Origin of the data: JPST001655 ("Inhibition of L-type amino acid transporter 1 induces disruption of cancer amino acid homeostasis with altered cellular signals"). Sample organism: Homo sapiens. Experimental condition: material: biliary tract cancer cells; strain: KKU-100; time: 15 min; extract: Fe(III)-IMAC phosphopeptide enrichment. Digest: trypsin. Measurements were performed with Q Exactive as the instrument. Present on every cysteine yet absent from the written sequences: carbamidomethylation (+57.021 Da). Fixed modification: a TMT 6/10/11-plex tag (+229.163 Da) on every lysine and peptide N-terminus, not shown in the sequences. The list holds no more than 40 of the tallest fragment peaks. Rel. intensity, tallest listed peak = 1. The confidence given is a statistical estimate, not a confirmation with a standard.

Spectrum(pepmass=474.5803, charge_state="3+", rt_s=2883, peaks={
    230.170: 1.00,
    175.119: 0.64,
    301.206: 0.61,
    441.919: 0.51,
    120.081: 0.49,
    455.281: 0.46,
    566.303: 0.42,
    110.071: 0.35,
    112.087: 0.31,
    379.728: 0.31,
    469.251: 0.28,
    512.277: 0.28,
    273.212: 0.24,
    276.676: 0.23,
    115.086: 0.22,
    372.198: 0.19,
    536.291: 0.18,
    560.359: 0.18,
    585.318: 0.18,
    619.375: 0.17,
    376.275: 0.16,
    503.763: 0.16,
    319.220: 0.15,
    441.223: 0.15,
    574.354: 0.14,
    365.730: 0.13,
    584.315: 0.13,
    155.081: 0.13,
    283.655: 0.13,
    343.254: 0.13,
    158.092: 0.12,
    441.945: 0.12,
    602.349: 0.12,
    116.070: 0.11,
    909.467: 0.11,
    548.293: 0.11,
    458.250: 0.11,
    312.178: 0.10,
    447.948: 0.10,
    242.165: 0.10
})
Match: APGFRPPS(+79.97)QR
Match confidence: very strong, 99%
Error: +0.8 ppm
Share of listed intensity explained: 66%
Neutral mass: 1420.719 Da
Residues the ladder does not order: P2-G3, P6-Q9
Peak labels:
y1	175.119
b1	301.206
b3	455.281
b4	602.349
b5^2	379.728
y1-17	158.092
y3-98	372.198
y4-98	469.251
y5-98	566.303
y5-98^2	283.655
y9-98^2	512.277
a1	273.212
a4	574.354
precursor-98^3	441.919
internal-PG	155.081
internal-PGFR	458.250
imm(R-17)	112.087
imm(F)	120.081
whole tag	230.170